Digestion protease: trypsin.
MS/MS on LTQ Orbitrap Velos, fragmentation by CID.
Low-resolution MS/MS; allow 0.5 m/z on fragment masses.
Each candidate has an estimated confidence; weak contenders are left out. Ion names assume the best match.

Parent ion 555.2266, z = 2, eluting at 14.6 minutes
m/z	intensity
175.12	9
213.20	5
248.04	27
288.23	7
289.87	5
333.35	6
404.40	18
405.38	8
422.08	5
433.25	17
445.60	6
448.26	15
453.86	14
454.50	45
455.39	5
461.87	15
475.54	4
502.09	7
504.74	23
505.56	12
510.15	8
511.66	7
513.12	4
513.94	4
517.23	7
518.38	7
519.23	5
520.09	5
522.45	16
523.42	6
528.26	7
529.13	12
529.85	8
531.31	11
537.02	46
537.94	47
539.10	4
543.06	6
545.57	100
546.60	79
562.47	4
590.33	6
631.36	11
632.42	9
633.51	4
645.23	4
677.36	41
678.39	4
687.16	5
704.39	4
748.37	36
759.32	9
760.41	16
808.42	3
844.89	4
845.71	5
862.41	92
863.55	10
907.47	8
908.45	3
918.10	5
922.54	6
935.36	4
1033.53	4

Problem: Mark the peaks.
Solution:
175.12: y1+
248.04: b2+
288.23: y2+
433.25: b4+
448.26: y3+
645.23: b6-NH3+
677.36: y5+
678.39: y5+ M+1
748.37: y6+
862.41: y7+
863.55: y7+ M+1
935.36: b8+

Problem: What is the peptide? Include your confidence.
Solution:
1. SC[Carbamidomethyl]NADNC[Carbamidomethyl]LR (0.99)

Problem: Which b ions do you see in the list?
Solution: b2, b4 and b8.

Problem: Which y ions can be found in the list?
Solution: y1, y2, y3, y5, y6 and y7.